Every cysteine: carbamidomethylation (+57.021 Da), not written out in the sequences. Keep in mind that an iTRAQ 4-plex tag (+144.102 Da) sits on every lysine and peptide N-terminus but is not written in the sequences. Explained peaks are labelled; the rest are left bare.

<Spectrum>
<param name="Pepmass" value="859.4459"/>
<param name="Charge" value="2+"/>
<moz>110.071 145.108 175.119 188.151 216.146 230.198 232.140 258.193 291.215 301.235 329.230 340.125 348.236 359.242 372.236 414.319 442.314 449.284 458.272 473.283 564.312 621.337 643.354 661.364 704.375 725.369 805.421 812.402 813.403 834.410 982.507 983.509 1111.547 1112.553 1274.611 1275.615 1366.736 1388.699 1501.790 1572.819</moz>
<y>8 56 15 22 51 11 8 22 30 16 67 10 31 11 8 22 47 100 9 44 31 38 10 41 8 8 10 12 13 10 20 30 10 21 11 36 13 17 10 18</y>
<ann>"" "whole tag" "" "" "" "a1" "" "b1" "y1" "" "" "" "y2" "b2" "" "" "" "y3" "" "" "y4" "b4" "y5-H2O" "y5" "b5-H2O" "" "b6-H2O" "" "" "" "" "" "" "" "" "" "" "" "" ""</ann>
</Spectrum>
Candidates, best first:
1. LTFDTTFSPN(deam)TGK [99%]
Mods: deamidation on N10
Monoisotopic mass: 1716.8814 Da
Precursor error: -2.4 ppm
Bonds covered: 8 of 12
Source protein: Non-selective voltage-gated ion channel VDAC2 (Vdac2, Q60930)
Position in protein: 109-121
Neutral mass: 1716.877 Da
Order not fixed by the main ion series: F3-D4, T5-S8

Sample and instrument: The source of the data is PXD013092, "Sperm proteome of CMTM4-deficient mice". This one is from Mus musculus. Recorded for this sample: material: sperm; itraq mix: Cmtm4 knockout and wild type. The protease here was trypsin. The mass spectrometer was Q Exactive.